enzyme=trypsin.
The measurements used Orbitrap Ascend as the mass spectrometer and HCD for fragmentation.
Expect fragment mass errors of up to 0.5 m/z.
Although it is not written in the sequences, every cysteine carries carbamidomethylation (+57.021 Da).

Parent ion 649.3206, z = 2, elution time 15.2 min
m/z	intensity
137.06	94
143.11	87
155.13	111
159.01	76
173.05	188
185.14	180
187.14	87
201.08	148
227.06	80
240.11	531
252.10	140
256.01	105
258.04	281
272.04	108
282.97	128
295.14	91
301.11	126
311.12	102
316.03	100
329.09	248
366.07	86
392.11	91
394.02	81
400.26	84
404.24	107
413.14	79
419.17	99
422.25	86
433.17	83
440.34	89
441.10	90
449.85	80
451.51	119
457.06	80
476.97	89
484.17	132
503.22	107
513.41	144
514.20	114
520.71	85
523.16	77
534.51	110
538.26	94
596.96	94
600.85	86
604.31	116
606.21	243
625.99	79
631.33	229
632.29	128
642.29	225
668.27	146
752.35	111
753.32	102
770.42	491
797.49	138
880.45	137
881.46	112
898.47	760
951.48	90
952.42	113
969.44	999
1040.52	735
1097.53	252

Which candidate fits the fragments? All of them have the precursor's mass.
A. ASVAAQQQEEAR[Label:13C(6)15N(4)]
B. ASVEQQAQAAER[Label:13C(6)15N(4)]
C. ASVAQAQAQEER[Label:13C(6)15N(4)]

Option: A; peptide: ASVAAQQQEEAR[Label:13C(6)15N(4)]. Matching the b and y ions to the spectrum gives 14 for A, 6 for B and 10 for C.

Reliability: 99%
Annotation:
y1 185.14
y4 514.20
y5 642.29
y6 770.42
y7 898.47
y7^2 449.85
y8 969.44
y9 1040.52
y9^2 520.71
b2 159.01
b3 258.04
b4 329.09
b5 400.26
y6-18 752.35
y7-18 880.45
y8-18 951.48
y8-17 952.42
b3-18 240.11
b4-18 311.12
a4 301.11